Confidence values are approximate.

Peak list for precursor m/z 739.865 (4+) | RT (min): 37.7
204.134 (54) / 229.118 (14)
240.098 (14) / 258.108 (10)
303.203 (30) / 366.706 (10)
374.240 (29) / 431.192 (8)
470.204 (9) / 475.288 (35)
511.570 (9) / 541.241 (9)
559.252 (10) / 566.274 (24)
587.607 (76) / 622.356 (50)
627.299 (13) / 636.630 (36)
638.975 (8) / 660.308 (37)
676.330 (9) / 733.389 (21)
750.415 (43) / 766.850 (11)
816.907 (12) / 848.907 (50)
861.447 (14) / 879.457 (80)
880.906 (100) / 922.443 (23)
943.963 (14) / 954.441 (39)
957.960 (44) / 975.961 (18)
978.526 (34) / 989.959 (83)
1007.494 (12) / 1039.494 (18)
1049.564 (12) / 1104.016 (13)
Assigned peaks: 204.134 = y2 +GK, 303.203 = y3 +V, 374.240 = y4 +A, 475.288 = y5 +T, 622.356 = y6 +F, 750.415 = y7 +Q, 879.457 = y8 +E, 978.526 = y9 +V, 1049.564 = y10 +A, 922.443 = b8, 766.850 = b13++, 511.570 = b13+++, 880.906 = b15++ +LD, 587.607 = b15+++, 954.441 = b16++ +F, 636.630 = b16+++, 989.959 = b17++ +A, 660.308 = b17+++, 1039.494 = b18++ +V, 1104.016 = b19++ +E, 733.389 = y7-NH3, 366.706 = y7-H2O++, 861.447 = y8-H2O, 229.118 = int(DL), 240.098 = int(EQ-H2O), 258.108 = int(EQ)
Best match: M[+15.9949]RVM[+15.9949]ISATHSRDDLDFAVEQFTAVGK
Chance of being right: 90%
Modified residues: oxidation on M1 and oxidation on M4
Formula: C126H202N36O42S2
Monoisotopic mass: 2955.4219 Da
Bond coverage: 12 of 25
Protein match: 8-amino-7-oxononanoate synthase (COPRO5265_1289, B5Y9Z4)
Protein's organism: Coprothermobacter proteolyticus
Neutral mass: 2955.431 Da
Order not shown by the fragments: M1-T8, H9-D13, L14-D15, G25-K26

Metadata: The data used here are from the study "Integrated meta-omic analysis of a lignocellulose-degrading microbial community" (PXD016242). Sample conditions: organism: SEM1b microbial consortium (Ruminiclostridium thermocellum, Coprothermobacter proteolyticus, Methanothermobacter thermautotrophicus and others); material: cells from culture; medium: spruce cellulose medium; time: 23 h. Cleaved with trypsin. Setup: Q Exactive, HCD.